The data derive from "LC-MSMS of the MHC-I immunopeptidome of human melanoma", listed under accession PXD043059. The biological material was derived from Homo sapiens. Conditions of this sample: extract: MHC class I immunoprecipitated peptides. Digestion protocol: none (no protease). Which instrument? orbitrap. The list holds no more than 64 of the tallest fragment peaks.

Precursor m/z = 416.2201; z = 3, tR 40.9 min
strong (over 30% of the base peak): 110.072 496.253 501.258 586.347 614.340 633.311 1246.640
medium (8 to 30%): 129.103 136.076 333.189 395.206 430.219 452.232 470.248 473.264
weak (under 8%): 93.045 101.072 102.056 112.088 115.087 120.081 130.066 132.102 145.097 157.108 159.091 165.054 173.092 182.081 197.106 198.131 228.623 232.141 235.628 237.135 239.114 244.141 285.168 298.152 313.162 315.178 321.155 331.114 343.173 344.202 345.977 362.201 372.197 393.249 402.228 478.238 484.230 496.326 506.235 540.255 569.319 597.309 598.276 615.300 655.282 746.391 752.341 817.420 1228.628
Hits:
  RSWAIHTGRY | 99%
Formula: C56H83N19O14
Precursor error: +1.4 ppm
Share of listed intensity explained: 80%
Cleavages seen: 7 of 9
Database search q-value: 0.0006
Organism: Homo sapiens
Order taken from the database: R1-S2, G8-R9
Marked peaks:
ion	m/z
imm. H	110.072
b4+	501.258
y4+	496.253
b5+	614.340
a5+	586.347
y5+	633.311
precursor+	1246.640
a4+	473.264
imm. Y	136.076
y3+	395.206
b3+	430.219
y5-H2O+	615.300
imm. R-NH3	112.088
b4-NH3+	484.230
internal-HT	239.114
internal-TGR	315.178
y2-NH3+	321.155
y4-H2O+	478.238
a3+	402.228
imm. W	159.091
b5-NH3+	597.309
y1+	182.081
y6+	746.391
y7+	817.420
b2+	244.141